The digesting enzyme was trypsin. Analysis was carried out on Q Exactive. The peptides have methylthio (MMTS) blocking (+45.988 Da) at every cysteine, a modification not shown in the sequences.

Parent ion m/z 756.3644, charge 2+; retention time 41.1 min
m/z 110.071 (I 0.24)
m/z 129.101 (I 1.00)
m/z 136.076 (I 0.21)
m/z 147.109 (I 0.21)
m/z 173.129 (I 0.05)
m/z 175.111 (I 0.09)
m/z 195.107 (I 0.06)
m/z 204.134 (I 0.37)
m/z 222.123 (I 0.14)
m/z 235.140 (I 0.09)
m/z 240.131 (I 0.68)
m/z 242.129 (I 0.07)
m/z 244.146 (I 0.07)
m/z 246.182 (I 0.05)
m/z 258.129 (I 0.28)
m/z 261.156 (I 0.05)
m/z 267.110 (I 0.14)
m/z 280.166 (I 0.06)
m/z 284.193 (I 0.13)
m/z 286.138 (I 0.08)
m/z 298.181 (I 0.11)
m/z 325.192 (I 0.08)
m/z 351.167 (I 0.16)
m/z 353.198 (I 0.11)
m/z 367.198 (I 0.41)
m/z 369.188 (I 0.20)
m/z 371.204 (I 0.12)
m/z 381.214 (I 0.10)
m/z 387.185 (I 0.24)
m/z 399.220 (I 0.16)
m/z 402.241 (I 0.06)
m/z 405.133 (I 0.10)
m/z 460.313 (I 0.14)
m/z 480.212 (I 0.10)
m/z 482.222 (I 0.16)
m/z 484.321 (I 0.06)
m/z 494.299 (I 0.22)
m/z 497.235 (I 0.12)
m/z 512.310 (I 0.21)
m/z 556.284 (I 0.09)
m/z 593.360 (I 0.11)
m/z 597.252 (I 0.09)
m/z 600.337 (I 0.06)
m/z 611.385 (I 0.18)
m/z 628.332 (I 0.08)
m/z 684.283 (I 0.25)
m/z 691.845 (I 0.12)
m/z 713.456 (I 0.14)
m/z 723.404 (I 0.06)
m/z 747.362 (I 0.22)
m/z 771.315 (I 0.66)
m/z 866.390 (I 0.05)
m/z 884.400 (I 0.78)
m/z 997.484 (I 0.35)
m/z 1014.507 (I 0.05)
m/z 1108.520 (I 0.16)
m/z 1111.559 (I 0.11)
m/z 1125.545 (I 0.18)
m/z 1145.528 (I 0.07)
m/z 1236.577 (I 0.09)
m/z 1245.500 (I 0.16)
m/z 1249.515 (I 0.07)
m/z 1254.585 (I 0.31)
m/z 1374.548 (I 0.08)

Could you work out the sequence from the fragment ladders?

Neutral precursor mass: 1510.714 Da, from m/z 756.3644 at charge 2+.

In the y series, reading runs from the C-terminus and begins at water plus a proton (19.018):
y2 204.134: +185.116 = a gap that could be G + K
y3 367.198: +163.064 = Y
y4 482.222: +115.024 = D
y5 597.252: +115.030 = D
y6 684.283: +87.031 = S
y7 771.315: +87.032 = S
y8 884.400: +113.085 = L/I
y9 997.484: +113.084 = L/I
y10 1125.545: +128.061 = Q
y11 1254.585: +129.040 = E
Interval from the last y ion to the full peptide (MH+): 257.14 = a gap that could be E + K, or R + T

b ladder as read from the N-terminus, with a proton (1.007) as the base:
b ion 387.185: +386.178 = a gap, left open
b ion 628.332: +241.147 = a gap that could be L/I + Q
b ion 1145.528: +517.196 = a gap, left open
From the final b ion to the full peptide (MH+, water subtracted): 348.18 = a gap, left open

What the steps support is <gap 257.14>EQLLSSDDY<gap 185.116>; they leave the rest open. Each L may be isoleucine.

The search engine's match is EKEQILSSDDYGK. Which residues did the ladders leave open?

Gap 257.14 -> EK (257.138)
Gap 185.116 -> GK (185.116)
Whole peptide: calculated 1510.715 Da, measured 1510.714.

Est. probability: 99%
Ion assignments: 129.101 [y1-H2O], 136.076 [Imm-Y], 204.134 [y2], 240.131 [b2-H2O], 367.198 [y3], 387.185 [b3], 482.222 [y4], 497.235 [b4-H2O], 597.252 [y5], 600.337 [a5], 628.332 [b5], 684.283 [y6], 691.845 [y12^2], 723.404 [b6-H2O], 747.362 [p-H2O^2], 771.315 [y7], 866.390 [y8-H2O], 884.400 [y8], 997.484 [y9], 1108.520 [y10-NH3], 1125.545 [y10], 1145.528 [b10], 1236.577 [y11-H2O], 1254.585 [y11]